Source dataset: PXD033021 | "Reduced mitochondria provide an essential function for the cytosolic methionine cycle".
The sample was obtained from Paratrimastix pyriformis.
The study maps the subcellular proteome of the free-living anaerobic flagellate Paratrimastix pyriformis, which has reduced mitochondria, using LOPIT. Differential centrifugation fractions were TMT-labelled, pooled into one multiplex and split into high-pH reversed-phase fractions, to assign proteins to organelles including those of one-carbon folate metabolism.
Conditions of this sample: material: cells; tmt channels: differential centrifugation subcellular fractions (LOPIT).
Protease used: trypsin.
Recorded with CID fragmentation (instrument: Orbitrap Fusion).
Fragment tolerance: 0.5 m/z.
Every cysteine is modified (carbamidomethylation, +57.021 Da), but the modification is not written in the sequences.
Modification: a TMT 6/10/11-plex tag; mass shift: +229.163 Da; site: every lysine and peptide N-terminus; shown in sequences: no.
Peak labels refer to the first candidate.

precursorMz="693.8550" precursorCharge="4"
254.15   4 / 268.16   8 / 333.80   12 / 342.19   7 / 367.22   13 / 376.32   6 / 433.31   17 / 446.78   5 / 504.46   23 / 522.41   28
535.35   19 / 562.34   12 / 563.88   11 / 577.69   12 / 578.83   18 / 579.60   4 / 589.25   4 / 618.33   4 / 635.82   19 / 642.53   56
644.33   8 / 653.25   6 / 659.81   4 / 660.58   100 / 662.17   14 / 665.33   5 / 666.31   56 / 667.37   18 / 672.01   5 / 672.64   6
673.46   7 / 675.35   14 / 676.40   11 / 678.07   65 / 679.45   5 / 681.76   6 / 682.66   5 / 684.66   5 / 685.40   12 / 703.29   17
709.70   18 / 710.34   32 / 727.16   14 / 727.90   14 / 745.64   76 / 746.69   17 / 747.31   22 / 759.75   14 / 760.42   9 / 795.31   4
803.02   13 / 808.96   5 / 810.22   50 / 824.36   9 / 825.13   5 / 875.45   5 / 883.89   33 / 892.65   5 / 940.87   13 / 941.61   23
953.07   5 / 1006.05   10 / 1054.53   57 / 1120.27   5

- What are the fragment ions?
  - 522.41: y9++
- 578.83: y10++
- 660.58: y11++
- 710.34: y12++
- 745.64: y13++
- 810.22: y14++
- 883.89: y15++
- 940.87: y16++
- 703.29: y18+++
- 803.02: y21+++
- 367.22: b1
- 535.35: b3
- 268.16: b3++
- 666.31: b4
- 333.80: b4++
- 892.65: b6
- 446.78: b6++
- 504.46: b7++
- 577.69: b8++
- 642.53: b9++
- 678.07: b10++
- 808.96: b12++
- 667.37: b4 iso1

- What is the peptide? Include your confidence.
  1. HPAMPEDFEAVYLPTTNRPTTR, probability 99%

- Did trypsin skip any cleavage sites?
  Missed sites: 0.